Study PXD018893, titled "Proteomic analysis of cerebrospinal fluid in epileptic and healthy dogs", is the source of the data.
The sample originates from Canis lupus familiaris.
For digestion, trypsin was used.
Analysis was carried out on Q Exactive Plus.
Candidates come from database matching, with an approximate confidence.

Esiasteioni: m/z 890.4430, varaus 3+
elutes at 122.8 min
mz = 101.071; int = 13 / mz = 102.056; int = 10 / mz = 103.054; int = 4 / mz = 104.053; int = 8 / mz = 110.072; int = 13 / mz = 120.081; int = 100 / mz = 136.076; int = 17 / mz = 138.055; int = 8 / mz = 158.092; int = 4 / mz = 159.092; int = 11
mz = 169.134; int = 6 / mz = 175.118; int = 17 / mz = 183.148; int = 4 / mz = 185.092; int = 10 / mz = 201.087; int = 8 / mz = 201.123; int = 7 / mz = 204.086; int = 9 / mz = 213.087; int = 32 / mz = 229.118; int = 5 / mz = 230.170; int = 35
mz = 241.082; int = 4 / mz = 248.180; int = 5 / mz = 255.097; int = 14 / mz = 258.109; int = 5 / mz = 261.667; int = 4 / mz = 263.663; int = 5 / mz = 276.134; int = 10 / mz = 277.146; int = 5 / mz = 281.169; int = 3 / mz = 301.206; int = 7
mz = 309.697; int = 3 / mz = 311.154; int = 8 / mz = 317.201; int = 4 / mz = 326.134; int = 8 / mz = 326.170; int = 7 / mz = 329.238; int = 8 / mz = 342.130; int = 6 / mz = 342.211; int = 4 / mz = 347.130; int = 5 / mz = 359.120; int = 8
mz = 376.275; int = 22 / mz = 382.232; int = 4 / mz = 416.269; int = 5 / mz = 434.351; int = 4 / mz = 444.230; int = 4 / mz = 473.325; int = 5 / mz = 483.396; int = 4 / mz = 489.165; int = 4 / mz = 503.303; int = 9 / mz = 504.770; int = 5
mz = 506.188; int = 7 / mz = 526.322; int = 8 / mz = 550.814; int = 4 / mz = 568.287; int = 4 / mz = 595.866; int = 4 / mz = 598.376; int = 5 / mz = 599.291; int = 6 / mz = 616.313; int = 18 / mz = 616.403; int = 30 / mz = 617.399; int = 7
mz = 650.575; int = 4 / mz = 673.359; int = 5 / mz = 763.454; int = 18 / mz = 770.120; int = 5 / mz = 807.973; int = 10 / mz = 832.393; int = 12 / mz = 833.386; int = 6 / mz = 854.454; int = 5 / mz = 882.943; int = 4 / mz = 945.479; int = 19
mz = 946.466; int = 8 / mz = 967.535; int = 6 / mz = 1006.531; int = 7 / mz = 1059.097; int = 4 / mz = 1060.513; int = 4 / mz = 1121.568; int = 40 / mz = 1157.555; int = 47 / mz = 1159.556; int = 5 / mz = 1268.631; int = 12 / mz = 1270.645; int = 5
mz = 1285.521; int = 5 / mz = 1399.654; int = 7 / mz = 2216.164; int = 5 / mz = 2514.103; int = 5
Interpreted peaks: y1 +R = 175.12; y5 = 616.31; y7 +SE = 832.39; y8 +I = 945.48; y9 +D = 1060.51; y10 +P = 1157.56; y11 +I = 1270.65; b1 +[+229.1629]-V = 329.24; b2 +S = 416.27; b3 +S = 503.30; b5 +IF = 763.45; b7 +QD = 1006.53; b8 +D = 1121.57; b9 +F = 1268.63; y1-NH3 = 158.09; y3-H2O = 444.23; y5-NH3 = 599.29; b4-H2O = 598.38; PD-CO internal = 185.09; SI internal = 201.12; PD internal = 213.09; DI internal = 229.12; FQ internal = 276.13; IPD internal = 326.17; QDD internal = 359.12; FQDD internal = 506.19; imm. Q = 101.07; imm. E = 102.06; imm. M = 104.05; imm. F = 120.08; imm. W = 159.09; cleaved tag = 230.17
Best candidate: [+229.1629]-VSSIFQDDFMIPDISEPGTWR (confidence 0.99)
Monoisotopic mass: 2668.3046 Da; Mass error: +1.0 ppm; Explained intensity: 59%; Bonds covered: 14 of 20; Neutral mass: 2668.307 Da; Order taken from the database: I4-F5, Q6-D7, S15-E16, P17-W20